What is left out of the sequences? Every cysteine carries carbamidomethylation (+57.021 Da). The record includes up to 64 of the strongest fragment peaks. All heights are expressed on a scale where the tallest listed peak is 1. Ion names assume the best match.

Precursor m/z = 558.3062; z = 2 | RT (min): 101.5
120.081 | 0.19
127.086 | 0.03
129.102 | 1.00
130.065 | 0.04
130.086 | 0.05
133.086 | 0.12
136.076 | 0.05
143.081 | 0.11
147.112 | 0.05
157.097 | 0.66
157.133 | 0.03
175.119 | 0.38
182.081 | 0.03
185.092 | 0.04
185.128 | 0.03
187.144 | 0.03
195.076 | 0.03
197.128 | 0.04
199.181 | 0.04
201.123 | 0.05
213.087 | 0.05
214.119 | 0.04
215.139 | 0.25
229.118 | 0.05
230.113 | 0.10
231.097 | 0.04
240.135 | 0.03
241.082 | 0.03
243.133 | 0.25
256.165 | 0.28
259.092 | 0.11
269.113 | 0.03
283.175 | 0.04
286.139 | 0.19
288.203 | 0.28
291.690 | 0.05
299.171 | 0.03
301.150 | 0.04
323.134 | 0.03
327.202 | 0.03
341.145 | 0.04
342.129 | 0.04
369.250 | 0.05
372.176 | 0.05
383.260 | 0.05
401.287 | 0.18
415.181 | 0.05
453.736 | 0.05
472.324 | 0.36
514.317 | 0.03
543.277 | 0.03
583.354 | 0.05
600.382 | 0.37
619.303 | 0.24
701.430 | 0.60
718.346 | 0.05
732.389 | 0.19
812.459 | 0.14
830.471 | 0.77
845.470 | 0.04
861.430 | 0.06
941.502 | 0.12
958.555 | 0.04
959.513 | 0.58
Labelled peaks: 175.119 -> y1 +R, 288.203 -> y2 +L, 401.287 -> y3 +L, 472.324 -> y4 +A, 600.382 -> y5 +Q, 701.430 -> y6 +T, 830.471 -> y7 +E, 959.513 -> y8 +E, 157.097 -> b1 +[Carbamyl]-L, 286.139 -> b2 +E, 415.181 -> b3 +E, 583.354 -> y5-NH3, 812.459 -> y7-H2O, 129.102 -> a1, 157.133 -> int. AL-CO, 185.128 -> int. AL, 213.087 -> int. ET-H2O, 230.113 -> int. TQ, 231.097 -> int. ET, 241.082 -> int. EE-H2O, 259.092 -> int. EE, 301.150 -> int. TQA
Ranked matches:
- [Carbamyl]-LEETQALLR, 0.90
Modified residues: carbamylation on the N-terminus; Calculated mass: 1114.5982 Da; Error: -0.3 ppm; Protein's organism: Homo sapiens; Residues whose order the peaks leave open: none

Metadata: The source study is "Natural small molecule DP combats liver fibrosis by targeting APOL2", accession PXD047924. Taxon: Homo sapiens. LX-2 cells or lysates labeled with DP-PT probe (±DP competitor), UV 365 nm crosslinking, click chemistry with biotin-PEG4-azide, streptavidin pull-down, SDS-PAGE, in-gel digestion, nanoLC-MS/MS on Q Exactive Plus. Conditions of this sample: strain: LX-2; material: hepatic stellate cells (live-cell labeling); comparison: 10 µM DP-PT probe versus no-probe control. Protease used: trypsin. Peptide fragmentation: HCD.